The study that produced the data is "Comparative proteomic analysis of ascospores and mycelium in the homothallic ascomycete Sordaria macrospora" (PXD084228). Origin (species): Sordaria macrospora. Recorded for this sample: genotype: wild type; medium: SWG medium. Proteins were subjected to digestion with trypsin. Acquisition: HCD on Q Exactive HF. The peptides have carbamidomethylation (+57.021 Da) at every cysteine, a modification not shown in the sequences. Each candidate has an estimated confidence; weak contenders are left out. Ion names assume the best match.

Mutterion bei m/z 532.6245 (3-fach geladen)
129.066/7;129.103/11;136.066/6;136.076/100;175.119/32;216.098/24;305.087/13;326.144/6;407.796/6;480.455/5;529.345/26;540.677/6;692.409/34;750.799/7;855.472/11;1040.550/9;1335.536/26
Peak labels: {"129.066": "b2", "136.076": "imm Y", "175.119": "y1", "216.098": "b3", "326.144": "b4-H2O", "529.345": "y4", "692.409": "y5", "855.472": "y6", "1040.550": "y8"}
Ranking:
1. GASQVIGQYYQLIR [99%]
Modifications: none | Elemental formula: C72H114N20O21 | Theoretical neutral mass: 1594.8467 Da | Mass error: +3.1 ppm | Matched intensity: 76% | Bond coverage: 7 of 13 | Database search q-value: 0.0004 | From protein: Glutamate decarboxylase (SMACR_12755, A0A8S8ZNC3) | Location: 345-358 | Organism: Sordaria macrospora | Residues the ladder does not order: G1-A2, Q4-I6, G7-Q8, Q11-I13